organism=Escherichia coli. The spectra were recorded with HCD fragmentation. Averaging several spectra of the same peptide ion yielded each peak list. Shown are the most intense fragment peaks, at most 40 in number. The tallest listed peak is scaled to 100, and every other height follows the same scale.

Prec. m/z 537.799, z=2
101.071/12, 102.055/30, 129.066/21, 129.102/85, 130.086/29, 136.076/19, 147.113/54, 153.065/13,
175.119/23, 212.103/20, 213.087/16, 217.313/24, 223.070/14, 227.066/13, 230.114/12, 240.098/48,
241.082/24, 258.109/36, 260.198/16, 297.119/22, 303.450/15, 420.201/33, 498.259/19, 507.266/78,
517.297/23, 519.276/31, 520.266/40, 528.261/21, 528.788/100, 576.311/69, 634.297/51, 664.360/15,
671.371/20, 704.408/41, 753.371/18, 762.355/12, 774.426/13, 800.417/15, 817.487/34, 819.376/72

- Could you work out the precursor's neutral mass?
  That works out to 1073.583 Da: (m/z − 1.00728) × 2.

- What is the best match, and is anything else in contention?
  EQIKSLNSR - near certain, 99%

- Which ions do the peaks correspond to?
    101.071 immonium Q
  102.055 a1
  175.119 y1
  230.114 a2
  240.098 b2-H2O
  241.082 b2-NH3
  258.109 b2
  528.788 prec-H2O^2+
  576.311 y5
  704.408 y6
  817.487 y7

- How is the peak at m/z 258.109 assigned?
  Ion: b2. m/z: 258.109. Corresponds to the first 2 residues (EQ), charge 1+.

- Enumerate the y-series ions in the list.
  y1, y5, y6 and y7.